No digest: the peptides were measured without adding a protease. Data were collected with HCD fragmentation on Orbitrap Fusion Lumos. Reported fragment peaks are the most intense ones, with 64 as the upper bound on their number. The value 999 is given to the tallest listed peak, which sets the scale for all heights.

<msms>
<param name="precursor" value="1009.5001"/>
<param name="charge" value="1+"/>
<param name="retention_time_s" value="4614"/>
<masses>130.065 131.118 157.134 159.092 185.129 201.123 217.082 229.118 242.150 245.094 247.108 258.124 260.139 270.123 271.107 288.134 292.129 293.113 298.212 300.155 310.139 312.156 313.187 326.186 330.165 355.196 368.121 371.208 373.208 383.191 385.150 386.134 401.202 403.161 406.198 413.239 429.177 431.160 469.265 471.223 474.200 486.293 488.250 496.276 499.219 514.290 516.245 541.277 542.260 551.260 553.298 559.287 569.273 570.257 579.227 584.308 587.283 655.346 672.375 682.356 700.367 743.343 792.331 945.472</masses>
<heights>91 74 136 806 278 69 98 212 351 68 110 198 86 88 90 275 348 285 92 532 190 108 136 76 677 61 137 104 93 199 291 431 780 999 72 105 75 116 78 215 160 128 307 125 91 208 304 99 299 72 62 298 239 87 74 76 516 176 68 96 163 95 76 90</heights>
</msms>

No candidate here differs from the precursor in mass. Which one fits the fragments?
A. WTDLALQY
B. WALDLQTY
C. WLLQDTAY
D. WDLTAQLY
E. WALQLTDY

A, which is WTDLALQY. The b and y ion matches total 6 for A, 2 for B, 0 for C, 2 for D and 2 for E.

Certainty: 0.98
Assigned peaks: 159.092 imm W, 260.139 a2, 288.134 b2, 292.129 y2-H2O, 298.212 internal LAL, 300.155 internal DLA, 310.139 y2, 312.156 internal TDL-H2O, 313.187 internal ALQ, 330.165 internal TDL, 401.202 internal TDLA, 403.161 b3, 413.239 internal DLAL, 488.250 a4, 516.245 b4, 559.287 a5, 569.273 b5-H2O, 587.283 b5, 672.375 a6, 682.356 b6-H2O, 700.367 b6